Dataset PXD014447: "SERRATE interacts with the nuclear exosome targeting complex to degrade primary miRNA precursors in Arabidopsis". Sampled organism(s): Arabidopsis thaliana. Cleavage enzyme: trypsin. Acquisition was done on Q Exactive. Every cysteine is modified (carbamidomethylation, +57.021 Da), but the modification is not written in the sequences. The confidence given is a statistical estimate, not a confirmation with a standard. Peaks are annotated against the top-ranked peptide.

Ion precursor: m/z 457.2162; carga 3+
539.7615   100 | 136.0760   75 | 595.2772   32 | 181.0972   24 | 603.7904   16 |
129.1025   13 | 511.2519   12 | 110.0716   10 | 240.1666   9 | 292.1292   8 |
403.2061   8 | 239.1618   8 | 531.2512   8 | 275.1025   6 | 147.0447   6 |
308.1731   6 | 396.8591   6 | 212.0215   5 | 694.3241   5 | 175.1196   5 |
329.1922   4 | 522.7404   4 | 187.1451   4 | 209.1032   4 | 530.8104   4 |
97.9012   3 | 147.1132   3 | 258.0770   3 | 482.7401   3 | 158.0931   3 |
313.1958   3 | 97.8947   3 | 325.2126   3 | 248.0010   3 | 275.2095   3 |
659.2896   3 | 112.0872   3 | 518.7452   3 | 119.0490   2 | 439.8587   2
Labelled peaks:
  175.12 y1 +R
  403.21 y5
  694.32 y7 +YQ
  482.74 y10++ +GGR
  511.25 y11++ +G
  539.76 y12++ +G
  603.79 y13++ +Q
  292.13 b2 +YQ
  158.09 y1-NH3
  531.25 y12-NH3++
  595.28 y13-NH3++
  275.10 b2-NH3
  659.29 b7-NH3
  112.09 imm R-NH3
  136.08 imm Y
Putative peptide: YQGGGGRYQGGGGR - near certain
Mods: none | Precursor error: -1.1 ppm | Cleavages seen: 7 of 13 | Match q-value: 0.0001 | Neutral mass: 1368.627 Da